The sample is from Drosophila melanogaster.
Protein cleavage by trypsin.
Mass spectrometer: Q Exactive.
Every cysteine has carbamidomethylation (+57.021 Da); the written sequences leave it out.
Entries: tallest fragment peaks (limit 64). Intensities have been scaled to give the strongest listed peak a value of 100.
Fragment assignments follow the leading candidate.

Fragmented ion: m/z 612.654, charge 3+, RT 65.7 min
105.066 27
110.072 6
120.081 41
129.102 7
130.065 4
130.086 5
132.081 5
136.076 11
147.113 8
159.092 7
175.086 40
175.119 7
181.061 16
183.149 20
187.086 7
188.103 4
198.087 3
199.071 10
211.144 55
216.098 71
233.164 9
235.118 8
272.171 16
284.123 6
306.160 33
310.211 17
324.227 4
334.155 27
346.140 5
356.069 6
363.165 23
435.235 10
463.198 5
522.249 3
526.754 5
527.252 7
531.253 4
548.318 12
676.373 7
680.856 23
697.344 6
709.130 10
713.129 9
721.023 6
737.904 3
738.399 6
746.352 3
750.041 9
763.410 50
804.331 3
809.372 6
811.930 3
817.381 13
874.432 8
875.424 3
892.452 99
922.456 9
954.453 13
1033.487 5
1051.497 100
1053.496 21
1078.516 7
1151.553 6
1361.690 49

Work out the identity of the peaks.
147.11 = y1 | 746.35 = y6 | 817.38 = y7 | 954.45 = y8 | 1051.50 = y9 | 680.86 = y12^2 | 216.10 = b2 | 363.17 = b3 | 129.10 = y1-H2O | 130.09 = y1-NH3 | 1033.49 = y9-H2O | 198.09 = b2-H2O | 199.07 = b2-NH3 | 346.14 = b3-NH3 | 188.10 = a2 | 310.21 = internal-PLV | 324.23 = internal-LPL | 110.07 = immonium H | 120.08 = immonium F

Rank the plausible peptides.
SQFLPLVPHATHEMTK (prob. 0.99)
Probable co-eluting peptide: FWESQLYPR, 2+, precursor 613.30. Ions: 175.12 = y1 | 272.17 = y2 | 334.16 = b2 | 435.24 = y3 | 463.20 = b3 | 548.32 = y4 | 676.37 = y5 | 763.41 = y6 | 892.45 = y7